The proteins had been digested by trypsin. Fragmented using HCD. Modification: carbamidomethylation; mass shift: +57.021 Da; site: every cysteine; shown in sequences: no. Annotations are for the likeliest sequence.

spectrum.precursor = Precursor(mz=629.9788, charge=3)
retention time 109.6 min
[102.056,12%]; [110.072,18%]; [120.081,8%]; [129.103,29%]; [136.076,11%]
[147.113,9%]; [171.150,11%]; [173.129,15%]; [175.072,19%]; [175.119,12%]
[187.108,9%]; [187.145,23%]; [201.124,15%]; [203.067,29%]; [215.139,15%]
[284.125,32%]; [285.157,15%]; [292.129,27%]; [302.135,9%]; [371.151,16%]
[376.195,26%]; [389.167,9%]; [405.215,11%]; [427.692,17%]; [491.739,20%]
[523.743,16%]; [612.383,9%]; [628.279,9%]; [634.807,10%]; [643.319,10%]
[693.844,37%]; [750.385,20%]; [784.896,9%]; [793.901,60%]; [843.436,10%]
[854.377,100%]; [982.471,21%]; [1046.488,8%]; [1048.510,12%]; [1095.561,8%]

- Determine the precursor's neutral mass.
  1886.915 Da [(m/z − 1.00728) × 3].

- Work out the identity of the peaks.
  854.377 [y8] | 793.901 [y14(2+)] | 693.844 [y12(2+)] | 284.125 [b3-18] | 203.067 [b2] | 292.129 [int(TW[Trp->Kynurenin])] | 376.195 [y4] | 187.145 [int(LT-28)] | 982.471 [y9] | 491.739 [y9(2+)] | 750.385 [y13(2+)] | 175.072 [a2] | 110.072 [Imm-H] | 427.692 [y8(2+)] | 215.139 [int(LT)] | 173.129 [int(SL-28)] | 201.124 [int(SL)] | 175.119 [y1] | 102.056 [Imm-E] | 405.215 [int(LTW[Trp->Kynurenin])] | 643.319 [y11(2+)] | 843.436 [y15(2+)] | 634.807 [y11-17(2+)] | 628.279 [y6] | 389.167 [b4] | 187.108 [int(SV)] | 302.135 [b3] | 784.896 [y14-18(2+)] | 1095.561 [y10]

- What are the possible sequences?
  DSVSLTW[Trp->Kynurenin]LKPEHDGGSR - fairly confident

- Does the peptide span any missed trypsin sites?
  Count: 0.